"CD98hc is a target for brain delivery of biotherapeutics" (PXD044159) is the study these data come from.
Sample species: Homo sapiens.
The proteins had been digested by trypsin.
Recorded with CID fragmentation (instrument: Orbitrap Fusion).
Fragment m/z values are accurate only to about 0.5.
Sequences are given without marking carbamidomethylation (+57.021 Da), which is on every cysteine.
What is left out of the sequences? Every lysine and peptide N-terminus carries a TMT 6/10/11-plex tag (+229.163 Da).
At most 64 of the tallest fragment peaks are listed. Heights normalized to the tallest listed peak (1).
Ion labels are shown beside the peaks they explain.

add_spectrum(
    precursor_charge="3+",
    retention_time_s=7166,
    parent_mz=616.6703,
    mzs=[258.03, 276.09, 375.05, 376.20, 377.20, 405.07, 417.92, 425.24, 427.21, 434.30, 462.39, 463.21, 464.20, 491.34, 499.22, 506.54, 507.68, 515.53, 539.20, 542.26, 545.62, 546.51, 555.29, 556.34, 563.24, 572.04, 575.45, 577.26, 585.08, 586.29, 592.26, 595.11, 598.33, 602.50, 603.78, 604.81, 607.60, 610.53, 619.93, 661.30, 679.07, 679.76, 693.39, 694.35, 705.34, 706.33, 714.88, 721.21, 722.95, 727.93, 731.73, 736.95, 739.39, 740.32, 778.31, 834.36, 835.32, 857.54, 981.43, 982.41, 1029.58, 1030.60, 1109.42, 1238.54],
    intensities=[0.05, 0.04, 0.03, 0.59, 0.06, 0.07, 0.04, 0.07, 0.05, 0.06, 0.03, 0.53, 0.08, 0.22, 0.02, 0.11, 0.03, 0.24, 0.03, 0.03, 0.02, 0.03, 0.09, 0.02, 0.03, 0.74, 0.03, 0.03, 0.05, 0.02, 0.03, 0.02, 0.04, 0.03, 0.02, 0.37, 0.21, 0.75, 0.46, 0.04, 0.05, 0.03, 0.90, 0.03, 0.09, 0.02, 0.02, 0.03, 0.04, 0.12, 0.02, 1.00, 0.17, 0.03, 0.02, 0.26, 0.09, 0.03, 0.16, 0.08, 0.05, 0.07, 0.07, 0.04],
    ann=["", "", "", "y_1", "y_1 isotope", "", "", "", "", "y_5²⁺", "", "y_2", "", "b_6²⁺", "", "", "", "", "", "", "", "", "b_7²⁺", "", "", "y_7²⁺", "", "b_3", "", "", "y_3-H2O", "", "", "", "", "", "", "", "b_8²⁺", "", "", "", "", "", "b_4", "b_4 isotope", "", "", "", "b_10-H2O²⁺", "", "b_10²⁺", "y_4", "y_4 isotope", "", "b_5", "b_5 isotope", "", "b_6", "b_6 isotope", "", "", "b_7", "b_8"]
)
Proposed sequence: AYIQEFQEFSK (secure)
PTMs: only the fixed ones
Elemental formula: C81[13C]8H132N16[15N]2O24
Explained intensity: 56%
Bond coverage: 8 of 10
Residues the ladder does not order: A1-I3